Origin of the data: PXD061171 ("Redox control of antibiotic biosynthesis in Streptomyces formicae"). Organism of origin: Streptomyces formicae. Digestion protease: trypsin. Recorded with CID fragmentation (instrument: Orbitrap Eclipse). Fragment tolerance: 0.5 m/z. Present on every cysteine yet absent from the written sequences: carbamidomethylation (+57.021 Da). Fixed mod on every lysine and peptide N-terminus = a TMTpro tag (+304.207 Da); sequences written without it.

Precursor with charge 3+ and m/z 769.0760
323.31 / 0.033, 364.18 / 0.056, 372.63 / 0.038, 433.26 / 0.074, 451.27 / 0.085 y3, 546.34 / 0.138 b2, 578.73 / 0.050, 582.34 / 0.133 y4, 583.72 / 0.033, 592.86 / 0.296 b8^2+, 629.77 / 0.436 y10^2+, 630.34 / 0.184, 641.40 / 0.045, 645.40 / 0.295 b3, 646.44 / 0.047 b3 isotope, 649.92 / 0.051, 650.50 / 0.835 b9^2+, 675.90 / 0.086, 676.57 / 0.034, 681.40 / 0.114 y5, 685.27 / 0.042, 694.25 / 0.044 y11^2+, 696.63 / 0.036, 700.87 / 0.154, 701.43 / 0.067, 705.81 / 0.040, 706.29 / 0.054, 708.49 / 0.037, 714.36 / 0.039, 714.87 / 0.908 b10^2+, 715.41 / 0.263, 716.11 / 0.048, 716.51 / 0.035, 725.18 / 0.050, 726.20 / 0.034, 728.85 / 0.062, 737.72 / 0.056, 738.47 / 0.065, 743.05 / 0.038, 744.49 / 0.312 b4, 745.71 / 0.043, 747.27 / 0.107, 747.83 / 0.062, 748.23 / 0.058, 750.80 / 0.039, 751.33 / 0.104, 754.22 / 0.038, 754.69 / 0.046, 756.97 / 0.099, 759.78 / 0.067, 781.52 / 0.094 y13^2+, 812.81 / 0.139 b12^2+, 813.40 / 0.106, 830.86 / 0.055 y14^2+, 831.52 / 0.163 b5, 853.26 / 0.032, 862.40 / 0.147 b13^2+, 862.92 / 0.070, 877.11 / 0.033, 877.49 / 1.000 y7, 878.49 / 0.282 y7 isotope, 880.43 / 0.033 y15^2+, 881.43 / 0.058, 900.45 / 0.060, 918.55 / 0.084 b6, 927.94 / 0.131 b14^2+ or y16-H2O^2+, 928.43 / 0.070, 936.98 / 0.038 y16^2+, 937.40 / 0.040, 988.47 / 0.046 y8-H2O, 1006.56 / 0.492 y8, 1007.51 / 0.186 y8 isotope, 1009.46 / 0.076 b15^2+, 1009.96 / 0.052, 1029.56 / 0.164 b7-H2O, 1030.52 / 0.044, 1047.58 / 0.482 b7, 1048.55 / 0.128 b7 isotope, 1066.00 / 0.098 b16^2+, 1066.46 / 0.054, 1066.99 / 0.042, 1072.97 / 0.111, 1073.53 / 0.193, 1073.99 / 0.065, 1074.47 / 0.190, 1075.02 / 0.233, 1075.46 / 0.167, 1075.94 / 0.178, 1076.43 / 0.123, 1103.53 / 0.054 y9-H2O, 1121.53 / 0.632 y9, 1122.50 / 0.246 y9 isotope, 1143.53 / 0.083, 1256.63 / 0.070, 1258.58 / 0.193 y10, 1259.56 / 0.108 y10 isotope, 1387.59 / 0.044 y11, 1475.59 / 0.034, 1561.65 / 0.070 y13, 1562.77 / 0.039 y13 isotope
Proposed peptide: QLVVSSEHDEPVVMYLR 99%
Molecular formula: C96[13C]7H166N24[15N]2O31S; Precursor mass error: -2.0 ppm; Bonds covered: 15 of 16; Organism: Streptomyces formicae